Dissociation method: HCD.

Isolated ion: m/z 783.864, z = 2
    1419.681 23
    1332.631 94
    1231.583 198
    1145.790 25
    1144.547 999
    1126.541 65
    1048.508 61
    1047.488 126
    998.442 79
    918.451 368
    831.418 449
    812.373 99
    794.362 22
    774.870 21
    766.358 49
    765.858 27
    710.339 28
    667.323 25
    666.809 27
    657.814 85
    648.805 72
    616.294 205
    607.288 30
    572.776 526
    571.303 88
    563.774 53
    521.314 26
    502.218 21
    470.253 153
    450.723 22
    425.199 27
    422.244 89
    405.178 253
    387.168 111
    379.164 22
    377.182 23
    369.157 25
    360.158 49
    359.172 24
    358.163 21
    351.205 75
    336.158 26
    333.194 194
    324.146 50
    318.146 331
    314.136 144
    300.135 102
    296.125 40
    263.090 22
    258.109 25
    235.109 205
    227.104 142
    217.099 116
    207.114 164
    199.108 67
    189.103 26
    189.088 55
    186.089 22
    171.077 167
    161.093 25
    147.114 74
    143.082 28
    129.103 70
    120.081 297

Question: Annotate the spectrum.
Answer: 147.114 y1 +K | 333.194 y2 +W | 470.253 y3 +H | 571.303 y4 +T | 831.418 y6 +PY | 918.451 y7 +S | 1047.488 y8 +E | 1144.547 y9 +P | 572.776 y9(2+) | 1231.583 y10 +S | 616.294 y10(2+) | 1332.631 y11 +T | 710.339 y12(2+) +S | 235.109 b2 +FS | 336.158 b3 +T | 129.103 y1-H2O | 450.723 y7-H2O(2+) | 1126.541 y9-H2O | 563.774 y9-H2O(2+) | 607.288 y10-H2O(2+) | 657.814 y11-H2O(2+) | 217.099 b2-H2O | 318.146 b3-H2O | 405.178 b4-H2O | 207.114 a2 | 774.870 parent-H2O(2+) | 161.093 ST-CO internal | 171.077 ST-H2O internal | 189.088 ST internal | 199.108 PE-CO internal | 227.104 PE internal | 296.125 SPE-H2O internal | 314.136 SPE internal | 324.146 HW internal | 425.199 THW internal | 120.081 immonium F

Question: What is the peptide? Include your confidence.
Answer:
* FSTSPESPYTHWK, confident

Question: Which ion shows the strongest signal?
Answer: The m/z 1144.547 peak is y9, meaning the last 9 residues (PESPYTHWK), charge 1+.